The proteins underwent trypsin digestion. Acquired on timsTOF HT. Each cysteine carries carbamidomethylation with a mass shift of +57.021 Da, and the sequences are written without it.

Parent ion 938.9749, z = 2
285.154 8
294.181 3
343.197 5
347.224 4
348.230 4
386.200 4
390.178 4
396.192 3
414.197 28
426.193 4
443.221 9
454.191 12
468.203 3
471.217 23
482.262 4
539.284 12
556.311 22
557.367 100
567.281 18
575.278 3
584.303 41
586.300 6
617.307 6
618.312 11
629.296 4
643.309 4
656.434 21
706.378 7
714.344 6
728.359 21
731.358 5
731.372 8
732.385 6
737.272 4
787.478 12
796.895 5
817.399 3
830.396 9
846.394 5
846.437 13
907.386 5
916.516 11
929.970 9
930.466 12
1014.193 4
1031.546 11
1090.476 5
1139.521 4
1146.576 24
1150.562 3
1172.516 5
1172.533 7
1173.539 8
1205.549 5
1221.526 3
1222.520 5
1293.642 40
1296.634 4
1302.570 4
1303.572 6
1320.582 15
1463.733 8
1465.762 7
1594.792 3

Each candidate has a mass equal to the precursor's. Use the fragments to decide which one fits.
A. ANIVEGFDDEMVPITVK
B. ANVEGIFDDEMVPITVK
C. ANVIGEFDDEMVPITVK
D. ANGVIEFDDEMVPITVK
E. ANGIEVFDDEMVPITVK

ANVEGIFDDEMVPITVK, candidate B. b and y ions matched in the spectrum: 15 for A, 21 for B, 17 for C, 15 for D and 15 for E.

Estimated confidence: 0.99
Fragment assignments:
347.224  y3
557.367  y5
656.434  y6
787.478  y7
916.516  y8
1031.546  y9
1146.576  y10
1293.642  y11
1463.733  y13
732.385  y13^2
796.895  y14^2
846.437  y15^2
285.154  b3
414.197  b4
471.217  b5
584.303  b6
731.372  b7
846.394  b8
1090.476  b10
1221.526  b11
1320.582  b12
396.192  b4-H2O
454.191  b5-NH3
567.281  b6-NH3
714.344  b7-NH3
1302.570  b12-H2O
1303.572  b12-NH3
443.221  a5
556.311  a6
929.970  prec-H2O^2
930.466  prec-NH3^2
1222.520  b11+i